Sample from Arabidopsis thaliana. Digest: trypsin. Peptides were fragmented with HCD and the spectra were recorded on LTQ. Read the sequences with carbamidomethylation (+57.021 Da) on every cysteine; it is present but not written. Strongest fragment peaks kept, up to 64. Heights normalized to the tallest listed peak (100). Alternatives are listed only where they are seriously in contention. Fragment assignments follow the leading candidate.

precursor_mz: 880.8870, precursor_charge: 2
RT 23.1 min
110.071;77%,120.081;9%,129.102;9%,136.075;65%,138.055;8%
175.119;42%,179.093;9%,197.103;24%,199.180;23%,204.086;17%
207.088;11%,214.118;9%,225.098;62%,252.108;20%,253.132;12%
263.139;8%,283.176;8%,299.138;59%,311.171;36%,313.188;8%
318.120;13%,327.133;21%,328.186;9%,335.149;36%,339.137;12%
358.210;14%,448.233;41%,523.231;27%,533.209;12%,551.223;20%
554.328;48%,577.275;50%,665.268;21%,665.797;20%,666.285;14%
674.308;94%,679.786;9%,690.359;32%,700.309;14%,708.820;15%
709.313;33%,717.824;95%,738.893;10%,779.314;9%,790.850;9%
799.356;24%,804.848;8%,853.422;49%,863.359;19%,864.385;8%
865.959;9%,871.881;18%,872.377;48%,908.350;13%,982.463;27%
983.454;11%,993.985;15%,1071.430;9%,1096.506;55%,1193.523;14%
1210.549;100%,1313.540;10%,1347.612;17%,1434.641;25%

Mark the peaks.
y1 +R 175.119
y2 +C 335.149
y3 +I 448.233
y4 +E 577.275
y5 +I 690.359
y6 +Y 853.422
y7 +E 982.463
y8 +N 1096.506
y9 +N 1210.549
y10 +H 1347.612
y10^2 674.308
y11 +S 1434.641
y11^2 717.824
y12^2 +Y 799.356
b2 +YY 327.133
b4 +SH 551.223
b5 +N 665.268
b6 +N 779.314
b7 +E 908.350
b10 +YIE 1313.540
y2-NH3 318.120
y9-NH3 1193.523
y10-NH3^2 665.797
y11-H2O^2 708.820
y11-NH3^2 709.313
y12-NH3^2 790.850
b4-H2O 533.209
a2 299.138
a4 523.231
prec-H2O^2 871.881
prec-NH3^2 872.377
SH-CO internal 197.103
SH-H2O internal 207.088
SH internal 225.098
HN internal 252.108
SHN internal 339.137
imm. H 110.071
imm. Y 136.075

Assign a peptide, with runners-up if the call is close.
YYSHNNEYIEICR
Confidence: 0.99

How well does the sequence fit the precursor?
The error is -1.7 ppm relative to the theoretical m/z of 880.8885.

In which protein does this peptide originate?
26S proteasome non-ATPase regulatory subunit 12 homolog A (RPN5A, Q9FIB6), residues 223 to 235 (other genes whose proteins hold it: 6).

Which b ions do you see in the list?
b2, b4, b5, b6, b7 and b10.

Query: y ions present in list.
y1, y2, y3, y4, y5, y6, y7, y8, y9, y10, y11 and y12.